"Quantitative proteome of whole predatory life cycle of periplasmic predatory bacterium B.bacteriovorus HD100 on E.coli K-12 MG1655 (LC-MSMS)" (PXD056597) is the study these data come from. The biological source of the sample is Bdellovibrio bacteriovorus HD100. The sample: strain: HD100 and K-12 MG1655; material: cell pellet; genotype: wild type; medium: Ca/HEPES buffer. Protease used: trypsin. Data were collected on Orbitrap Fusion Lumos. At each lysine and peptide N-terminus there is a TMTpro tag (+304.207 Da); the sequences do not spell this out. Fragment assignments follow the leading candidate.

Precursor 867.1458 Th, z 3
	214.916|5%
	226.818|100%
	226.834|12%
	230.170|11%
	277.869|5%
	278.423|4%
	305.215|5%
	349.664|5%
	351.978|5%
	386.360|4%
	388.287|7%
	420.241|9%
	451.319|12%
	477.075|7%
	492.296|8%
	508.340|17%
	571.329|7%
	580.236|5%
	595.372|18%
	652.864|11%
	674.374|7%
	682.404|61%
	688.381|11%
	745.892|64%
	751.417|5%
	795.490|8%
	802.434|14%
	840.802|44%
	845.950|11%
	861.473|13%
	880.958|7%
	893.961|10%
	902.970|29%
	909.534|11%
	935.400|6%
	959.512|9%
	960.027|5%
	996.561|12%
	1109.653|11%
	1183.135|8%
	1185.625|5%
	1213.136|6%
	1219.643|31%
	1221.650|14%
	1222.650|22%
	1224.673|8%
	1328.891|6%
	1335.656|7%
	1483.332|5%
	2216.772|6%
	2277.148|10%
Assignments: 451.319 y1 +K, 508.340 y2 +G, 595.372 y3 +S, 682.404 y4 +S, 795.490 y5 +I, 909.534 y6 +N, 996.561 y7 +S, 1109.653 y8 +L, 1224.673 y9 +D, 420.241 b1 +D, 492.296 b3 2+ +MK, 571.329 b5 2+ +GT, 652.864 b6 2+ +Y, 688.381 b7 2+ +A, 745.892 b8 2+ +D, 802.434 b9 2+ +L, 845.950 b10 2+ +S, 902.970 b11 2+ +N, 959.512 b12 2+ +I, 893.961 b11-H2O 2+, 861.473 precursor-NH3 3+, 305.215 cleaved tag
ID: DMKGTYADLSNISSGK
Conf.: 99%
PTMs: only the fixed ones; Chemical formula: C94[13C]21H190N22[15N]6O36S; Calculated monoisotopic mass: 2598.4145 Da; Precursor error: +0.4 ppm; Intensity explained: 50%; Backbone bonds with an ion: 13 of 15; Organism: Bdellovibrio bacteriovorus; Precursor neutral mass: 2598.416 Da